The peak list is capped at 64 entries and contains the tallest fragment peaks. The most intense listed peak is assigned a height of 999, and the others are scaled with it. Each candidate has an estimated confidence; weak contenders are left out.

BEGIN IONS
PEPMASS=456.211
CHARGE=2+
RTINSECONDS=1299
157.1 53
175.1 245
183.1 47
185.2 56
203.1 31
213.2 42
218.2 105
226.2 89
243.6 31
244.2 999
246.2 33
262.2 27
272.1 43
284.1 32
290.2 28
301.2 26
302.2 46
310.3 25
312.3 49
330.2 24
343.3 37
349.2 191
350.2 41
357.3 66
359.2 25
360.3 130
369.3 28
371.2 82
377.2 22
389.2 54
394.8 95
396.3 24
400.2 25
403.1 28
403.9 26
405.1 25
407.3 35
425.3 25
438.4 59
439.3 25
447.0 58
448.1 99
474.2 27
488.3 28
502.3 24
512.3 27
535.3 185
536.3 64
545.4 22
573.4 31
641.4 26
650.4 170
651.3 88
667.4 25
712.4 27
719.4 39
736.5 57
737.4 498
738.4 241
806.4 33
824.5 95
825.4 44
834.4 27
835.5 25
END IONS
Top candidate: SSSDSVMAK
Estimated confidence: 99%
Modifications: none
Calculated monoisotopic mass: 910.4066 Da
Matched intensity: 65%
Backbone bonds with an ion: 6 of 8
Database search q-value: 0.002
Precursor neutral mass: 910.407 Da
Residues whose order the peaks leave open: S5-V6, A8-K9
Assigned peaks: b2-H2O+ (157.1), b2+ (175.1), y2+ (218.2), b3-H2O+ (244.2), b3+ (262.2), y3+ (349.2), y3+ M+1 (350.2), b4-H2O+ (359.2), y7-H2O++ (360.3), b4+ (377.2), y5+ (535.3), y5+ M+1 (536.3), y6+ (650.4), y6+ M+1 (651.3), y7-H2O+ (719.4), y7+ (737.4), y7+ M+1 (738.4), y8+ (824.5), y8+ M+1 (825.4)

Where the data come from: The sample: organism: enrichment culture (Acetobacterium wieringae and Comamonas sp.); material: cells; medium: H2/bicarbonate minimal medium; treatment: isoprene; time: 10 days. Digested with trypsin. Which instrument and fragmentation? Orbitrap Fusion Lumos and HCD. Fragment m/z values are accurate only to about 0.5.